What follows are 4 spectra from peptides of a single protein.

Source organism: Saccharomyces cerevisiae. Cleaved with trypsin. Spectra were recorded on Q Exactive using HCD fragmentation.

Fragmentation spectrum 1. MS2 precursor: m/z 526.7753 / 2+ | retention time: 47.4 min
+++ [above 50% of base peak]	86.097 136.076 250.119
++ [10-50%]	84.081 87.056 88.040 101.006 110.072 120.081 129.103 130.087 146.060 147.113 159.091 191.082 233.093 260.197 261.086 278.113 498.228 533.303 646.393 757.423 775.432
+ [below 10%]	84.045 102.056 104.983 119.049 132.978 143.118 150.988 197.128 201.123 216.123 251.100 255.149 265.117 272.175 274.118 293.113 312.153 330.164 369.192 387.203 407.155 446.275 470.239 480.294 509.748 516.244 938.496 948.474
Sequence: NYELSWIK
Probability correct: 0.99
Other contenders: n/a
Fragment matches: 147.113 (y1+), 260.197 (y2+), 446.275 (y3+), 533.303 (y4+), 646.393 (y5+), 775.432 (y6+), 938.496 (y7+), 278.113 (b2+), 407.155 (b3+), 129.103 (y1-H2O+), 130.087 (y1-NH3+), 757.423 (y6-H2O+), 261.086 (b2-NH3+), 87.056 (a1+), 250.119 (a2+), 201.123 (internal-LS), 265.117 (internal-YE-CO), 274.118 (internal-SW), 293.113 (internal-YE), 312.153 (internal-ELS-H2O), 330.164 (internal-ELS), 369.192 (internal-LSW-H2O), 387.203 (internal-LSW), 516.244 (internal-ELSW), 84.045 (imm E-H2O), 84.081 (imm K-NH3), 86.097 (imm L/I), 102.056 (imm E), 136.076 (imm Y), 159.091 (imm W)

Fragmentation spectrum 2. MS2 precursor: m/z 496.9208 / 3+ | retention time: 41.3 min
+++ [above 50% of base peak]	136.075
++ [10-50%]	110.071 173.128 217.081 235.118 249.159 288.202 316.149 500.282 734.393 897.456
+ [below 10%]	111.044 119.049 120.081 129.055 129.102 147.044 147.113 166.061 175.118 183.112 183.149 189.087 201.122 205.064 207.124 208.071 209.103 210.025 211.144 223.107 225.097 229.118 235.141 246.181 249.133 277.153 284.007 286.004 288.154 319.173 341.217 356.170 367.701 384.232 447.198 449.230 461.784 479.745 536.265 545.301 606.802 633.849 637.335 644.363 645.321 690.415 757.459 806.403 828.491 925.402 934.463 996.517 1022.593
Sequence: YLSEVYPHPDLR
Probability correct: 0.99
Other contenders: n/a
Fragment matches: 175.118 (y1+), 288.202 (y2+), 500.282 (y4+), 637.335 (y5+), 319.173 (y5++), 734.393 (y6+), 367.701 (y6++), 897.456 (y7+), 449.230 (y7++), 996.517 (y8+), 606.802 (y10++), 277.153 (b2+), 249.159 (a2+), 173.128 (internal-LS-CO), 183.112 (internal-LS-H2O), 189.087 (internal-SE-CO), 201.122 (internal-LS), 207.124 (internal-PH-CO), 217.081 (internal-SE), 229.118 (internal-EV), 235.118 (internal-PH), 316.149 (internal-SEV), 447.198 (internal-PHPD), 110.071 (imm H), 136.075 (imm Y)

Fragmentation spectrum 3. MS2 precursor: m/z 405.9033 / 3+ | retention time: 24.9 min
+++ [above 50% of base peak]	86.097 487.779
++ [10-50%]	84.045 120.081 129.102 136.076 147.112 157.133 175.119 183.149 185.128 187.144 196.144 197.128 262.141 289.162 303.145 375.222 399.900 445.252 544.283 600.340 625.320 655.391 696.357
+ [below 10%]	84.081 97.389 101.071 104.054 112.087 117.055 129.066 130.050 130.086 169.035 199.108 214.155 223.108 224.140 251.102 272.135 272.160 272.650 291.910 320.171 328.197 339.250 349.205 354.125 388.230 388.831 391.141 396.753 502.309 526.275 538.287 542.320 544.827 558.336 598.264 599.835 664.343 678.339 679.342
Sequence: QLYRPIGVNR
Probability correct: 0.99
Other contenders: n/a
Fragment matches: 175.119 (y1+), 289.162 (y2+), 388.230 (y3+), 445.252 (y4+), 558.336 (y5+), 655.391 (y6+), 328.197 (y6++), 487.779 (y8++), 272.135 (y2-NH3+), 224.140 (b2-H2O+), 544.283 (b4-NH3+), 272.650 (b4-NH3++), 101.071 (a1+), 214.155 (a2+), 399.900 (p-H2O+++), 320.171 (internal-YR), 84.045 (imm Q-NH3), 86.097 (imm L/I), 112.087 (imm R-NH3), 136.076 (imm Y)
Probable second peptide in the scan: LASYLDK, 2+, precursor 405.22. Ions: 147.112 (y1+), 185.128 (b2+), 262.141 (y2+), 272.160 (b3+), 375.222 (y3+), 538.287 (y4+), 625.320 (y5+), 696.357 (y6+)

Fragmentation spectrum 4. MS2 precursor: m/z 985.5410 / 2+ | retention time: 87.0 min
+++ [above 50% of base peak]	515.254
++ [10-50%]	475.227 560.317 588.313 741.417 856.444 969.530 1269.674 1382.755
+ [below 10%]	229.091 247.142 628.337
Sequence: FVNNIISNVLDLIPNER
Probability correct: 0.99
Other contenders: n/a
Fragment matches: 515.254 (y4+), 628.337 (y5+), 741.417 (y6+), 856.444 (y7+), 969.530 (y8+), 1269.674 (y11+), 1382.755 (y12+), 247.142 (b2+), 475.227 (b4+), 588.313 (b5+), 560.317 (a5+), 229.091 (internal-NN)

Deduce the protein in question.
GTPase-activating protein BEM2/IPL2 (BEM2, P39960).